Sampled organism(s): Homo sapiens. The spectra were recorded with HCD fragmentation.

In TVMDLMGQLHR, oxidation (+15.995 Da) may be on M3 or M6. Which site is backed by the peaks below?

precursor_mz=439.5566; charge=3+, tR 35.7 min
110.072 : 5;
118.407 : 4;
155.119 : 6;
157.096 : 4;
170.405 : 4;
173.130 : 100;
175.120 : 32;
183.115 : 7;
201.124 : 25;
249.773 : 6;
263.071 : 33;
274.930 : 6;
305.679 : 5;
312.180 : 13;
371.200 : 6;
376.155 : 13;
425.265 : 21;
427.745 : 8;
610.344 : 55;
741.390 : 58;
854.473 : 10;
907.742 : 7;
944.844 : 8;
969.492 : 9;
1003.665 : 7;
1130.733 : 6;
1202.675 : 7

The modified site is M3, giving TVM(+15.99)DLMGQLHR. Supporting ion data: y6 at 741.390, y7 at 854.473 and y8 at 969.492. Fit: M3, not M6.

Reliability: 99%
Marked peaks: immonium H at 110.072, a2 at 173.130, y1 at 175.120, b2-H2O at 183.115, b2 at 201.124, M(+15.99)D internal at 263.071, y5++ at 305.679, y2 at 312.180, y6++ at 371.200, M(+15.99)DL internal at 376.155, y3 at 425.265, y7++ at 427.745, y5 at 610.344, y6 at 741.390, y7 at 854.473, y8 at 969.492